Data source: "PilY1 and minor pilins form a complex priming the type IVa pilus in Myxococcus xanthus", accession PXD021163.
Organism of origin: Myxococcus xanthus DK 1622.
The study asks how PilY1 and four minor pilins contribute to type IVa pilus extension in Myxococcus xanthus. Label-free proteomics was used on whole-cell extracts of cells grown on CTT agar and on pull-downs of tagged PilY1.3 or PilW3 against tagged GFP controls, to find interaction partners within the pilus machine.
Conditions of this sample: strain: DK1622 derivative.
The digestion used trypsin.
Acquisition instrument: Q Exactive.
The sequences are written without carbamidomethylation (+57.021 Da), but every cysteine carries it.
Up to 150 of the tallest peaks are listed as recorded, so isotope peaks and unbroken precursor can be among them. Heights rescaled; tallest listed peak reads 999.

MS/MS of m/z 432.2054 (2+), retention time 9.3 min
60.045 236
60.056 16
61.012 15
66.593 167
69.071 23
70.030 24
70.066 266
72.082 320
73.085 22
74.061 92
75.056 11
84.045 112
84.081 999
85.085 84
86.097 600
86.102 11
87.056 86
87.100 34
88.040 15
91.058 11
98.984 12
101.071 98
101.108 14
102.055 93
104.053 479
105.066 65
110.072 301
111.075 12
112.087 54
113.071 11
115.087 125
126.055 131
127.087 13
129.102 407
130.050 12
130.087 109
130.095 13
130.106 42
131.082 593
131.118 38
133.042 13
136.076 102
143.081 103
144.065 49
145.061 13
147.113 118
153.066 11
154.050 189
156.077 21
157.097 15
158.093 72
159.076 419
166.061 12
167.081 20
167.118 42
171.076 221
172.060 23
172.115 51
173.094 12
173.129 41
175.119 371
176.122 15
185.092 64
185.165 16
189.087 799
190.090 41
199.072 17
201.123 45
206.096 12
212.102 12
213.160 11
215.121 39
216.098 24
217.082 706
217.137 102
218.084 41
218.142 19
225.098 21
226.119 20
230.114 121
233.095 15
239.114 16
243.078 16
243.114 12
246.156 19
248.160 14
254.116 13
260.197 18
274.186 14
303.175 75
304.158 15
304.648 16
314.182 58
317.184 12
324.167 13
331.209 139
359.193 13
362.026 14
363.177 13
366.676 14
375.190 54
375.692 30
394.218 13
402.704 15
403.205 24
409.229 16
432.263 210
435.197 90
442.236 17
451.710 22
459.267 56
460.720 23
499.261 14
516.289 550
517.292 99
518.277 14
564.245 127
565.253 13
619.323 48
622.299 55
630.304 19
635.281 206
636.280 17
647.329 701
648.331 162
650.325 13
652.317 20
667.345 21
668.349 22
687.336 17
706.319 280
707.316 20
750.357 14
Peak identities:
* 175.119 = y1
* 274.186 = y2
* 331.209 = y3
* 459.267 = y4
* 516.289 = y5
* 647.329 = y6
* 324.167 = y6^2
* 217.082 = b2
* 158.093 = y1-NH3
* 314.182 = y3-NH3
* 442.236 = y4-NH3
* 499.261 = y5-NH3
* 630.304 = y6-NH3
* 199.072 = b2-H2O
* 60.045 = a1
* 189.087 = a2
* 72.082 = immonium V
* 84.045 = immonium E-H2O
* 101.071 = immonium Q
* 102.055 = immonium E
* 104.053 = immonium M
* 112.087 = immonium R-NH3
* 73.085 = immonium V 13C
* 176.122 = y1 13C
* 190.090 = a2 13C
* 218.084 = b2 13C
* 517.292 = y5 13C
* 648.331 = y6 13C
Possible identities:
1. SEMGQGVR (99%)
Formula: C33H58N12O13S; Precursor mass error: -0.5 ppm; Bonds covered: 6 of 7; Measured neutral mass: 862.396 Da; Stretches of unproven order: S1-E2
Probable second peptide in the scan: SAAAEMER/2 at m/z 432.70, with b2 159.076, b3 230.114, y4 564.245, y5 635.281, y6 706.319